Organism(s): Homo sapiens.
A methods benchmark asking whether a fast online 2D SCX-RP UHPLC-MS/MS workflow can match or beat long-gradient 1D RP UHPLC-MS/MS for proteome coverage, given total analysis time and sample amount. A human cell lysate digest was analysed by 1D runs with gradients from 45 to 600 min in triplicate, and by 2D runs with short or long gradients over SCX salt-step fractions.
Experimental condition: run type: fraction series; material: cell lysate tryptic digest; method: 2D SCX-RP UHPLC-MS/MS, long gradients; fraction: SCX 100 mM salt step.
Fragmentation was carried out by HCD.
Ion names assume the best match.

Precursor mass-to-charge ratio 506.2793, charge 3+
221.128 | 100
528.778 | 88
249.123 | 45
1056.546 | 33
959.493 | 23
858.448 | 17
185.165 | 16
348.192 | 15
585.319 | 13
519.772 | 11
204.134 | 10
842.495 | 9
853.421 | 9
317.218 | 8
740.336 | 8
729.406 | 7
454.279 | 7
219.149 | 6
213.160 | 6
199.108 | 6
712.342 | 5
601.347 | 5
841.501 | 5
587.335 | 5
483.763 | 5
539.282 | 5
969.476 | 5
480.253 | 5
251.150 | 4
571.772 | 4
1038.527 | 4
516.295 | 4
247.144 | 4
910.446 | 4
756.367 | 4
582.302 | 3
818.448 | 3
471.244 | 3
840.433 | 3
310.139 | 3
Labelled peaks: 204.13 [y2 +GK]; 317.22 [y3 +L]; 454.28 [y4 +H]; 601.35 [y5 +F]; 729.41 [y6 +Q]; 858.45 [y7 +E]; 959.49 [y8 +T]; 480.25 [y8++]; 1056.55 [y9 +P]; 528.78 [y9++]; 585.32 [y10++ +L]; 249.12 [b2 +TF]; 348.19 [b3 +V]; 840.43 [y7-H2O]; 471.24 [y8-H2O++]; 519.77 [y9-H2O++]; 221.13 [a2]; 185.17 [int(VL-CO)]; 199.11 [int(PT)]; 213.16 [int(VL)]; 219.15 [int(FV-CO)]; 247.14 [int(FV)]; 251.15 [int(HL)]; 740.34 [int(PTEQFH)]
Match: TFVLPTEQFHLGK (99%)
Mods: none
Elemental formula: C72H109N17O19
Calculated monoisotopic mass: 1515.8086 Da
Bond coverage: 10 of 12
Protein's organism: Homo sapiens
Stretches of unproven order: T1-F2, G12-K13